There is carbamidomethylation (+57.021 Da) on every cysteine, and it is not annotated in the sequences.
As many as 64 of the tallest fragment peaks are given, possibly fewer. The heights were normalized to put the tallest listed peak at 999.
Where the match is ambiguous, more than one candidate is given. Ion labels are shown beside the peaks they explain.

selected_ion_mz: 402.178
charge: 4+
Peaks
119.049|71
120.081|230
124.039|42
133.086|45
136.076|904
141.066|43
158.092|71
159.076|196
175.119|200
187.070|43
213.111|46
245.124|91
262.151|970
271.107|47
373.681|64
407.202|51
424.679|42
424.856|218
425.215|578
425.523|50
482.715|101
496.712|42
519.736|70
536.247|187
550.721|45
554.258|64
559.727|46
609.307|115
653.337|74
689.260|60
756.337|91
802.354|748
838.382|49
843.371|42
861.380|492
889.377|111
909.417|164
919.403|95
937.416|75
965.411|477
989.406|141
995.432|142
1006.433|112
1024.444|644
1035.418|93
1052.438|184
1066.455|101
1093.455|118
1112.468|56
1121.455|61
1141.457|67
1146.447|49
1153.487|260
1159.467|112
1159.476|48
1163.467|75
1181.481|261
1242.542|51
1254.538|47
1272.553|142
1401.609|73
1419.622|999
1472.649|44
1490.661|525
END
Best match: none found

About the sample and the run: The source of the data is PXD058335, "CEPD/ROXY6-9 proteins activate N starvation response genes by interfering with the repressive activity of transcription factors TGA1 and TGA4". The specimen is from Arabidopsis thaliana. Recorded for this sample: strain: Col-0; material: root; treatment: biotin 150 µM, 1 h; extract: streptavidin pull-down of biotinylated proteins. The digest was prepared with trypsin. Mass spectrometer: Q Exactive HF. Multiply charged fragments may be listed at their singly charged m/z, since the data were charge-deconvoluted.